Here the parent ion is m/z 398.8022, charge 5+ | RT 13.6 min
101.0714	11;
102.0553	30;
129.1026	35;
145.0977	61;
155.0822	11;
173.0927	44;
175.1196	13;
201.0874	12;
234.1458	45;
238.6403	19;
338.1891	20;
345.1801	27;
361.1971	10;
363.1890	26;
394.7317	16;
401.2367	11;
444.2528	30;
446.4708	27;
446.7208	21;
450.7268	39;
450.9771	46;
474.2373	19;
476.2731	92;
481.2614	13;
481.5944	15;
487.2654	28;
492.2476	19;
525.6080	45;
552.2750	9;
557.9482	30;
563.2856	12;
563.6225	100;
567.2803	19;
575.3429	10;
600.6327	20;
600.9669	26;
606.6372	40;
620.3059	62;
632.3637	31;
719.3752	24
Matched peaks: y1 175.1196 | y5++ 338.1891 | y6++ 394.7317 | y9+++ 401.2367 | y10+++ 444.2528 | y11+++ 487.2654 | y12+++ 525.6080 | y13+++ 563.6225 | y14+++ 606.6372 | b2 173.0927 | b2-H2O 155.0822 | a2 145.0977 | imm. E 102.0553
Putative peptide: TAENDEEREKLWSARR
Chance of being right: 99%
Monoisotopic mass: 1988.9664 Da; Precursor error: +4.1 ppm; Bonds covered: 9 of 15; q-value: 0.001
Probable second peptide in the scan: KFESAGVIESK, 3+, precursor 398.89. Ions: y2 234.1458 | y3 363.1890 | y4 476.2731 | b4 492.2476 | b5 563.2856 | y5 575.3429 | b6 620.3059 | y6 632.3637 | b7 719.3752

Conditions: The sample was taken from Desulfofundulus sp. TPOSR. Experimental condition: strain: TPOSR (DSM 110707); genome: GCF_011393055.1; material: cells; treatment: lactate (20 mM) as electron donor; time: mid-exponential phase. Proteins were cut into peptides with trypsin. Setup: Orbitrap Exploris 480, HCD.